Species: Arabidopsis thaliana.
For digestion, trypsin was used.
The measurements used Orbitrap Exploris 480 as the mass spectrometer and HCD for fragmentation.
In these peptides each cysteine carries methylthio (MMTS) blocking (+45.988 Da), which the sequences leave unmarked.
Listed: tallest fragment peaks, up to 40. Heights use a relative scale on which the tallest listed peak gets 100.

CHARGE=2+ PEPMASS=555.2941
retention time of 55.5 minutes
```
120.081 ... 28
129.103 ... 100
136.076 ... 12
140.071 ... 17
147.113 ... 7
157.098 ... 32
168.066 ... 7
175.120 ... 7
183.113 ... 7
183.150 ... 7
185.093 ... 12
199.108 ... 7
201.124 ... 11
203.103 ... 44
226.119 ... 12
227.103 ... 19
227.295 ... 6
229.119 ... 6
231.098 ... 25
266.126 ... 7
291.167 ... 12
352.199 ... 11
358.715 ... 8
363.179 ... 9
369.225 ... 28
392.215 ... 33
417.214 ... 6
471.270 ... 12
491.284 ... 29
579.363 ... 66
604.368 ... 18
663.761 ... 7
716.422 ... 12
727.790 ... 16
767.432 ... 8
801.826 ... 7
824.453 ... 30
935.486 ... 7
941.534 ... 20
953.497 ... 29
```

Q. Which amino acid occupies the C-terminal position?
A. Residue: lysine (K).

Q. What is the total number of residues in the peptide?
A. 11 residues in total.

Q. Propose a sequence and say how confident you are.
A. GVEGYIVTGSK
Reliability: 99%

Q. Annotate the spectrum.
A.
* 129.103 = a2
* 392.215 = y4
* 157.098 = b2
* 824.453 = y8
* 953.497 = y9
* 491.284 = y5
* 604.368 = y6
* 136.076 = imm. Y
* 291.167 = y3
* 201.124 = int. VT
* 767.432 = y7
* 935.486 = y9-H2O
* 147.113 = y1
* 183.113 = int. VT-H2O
* 229.119 = int. VE

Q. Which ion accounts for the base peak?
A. The peak at m/z 129.103 comes from a2, that is, the first 2 residues (GV), charge 1+, minus CO.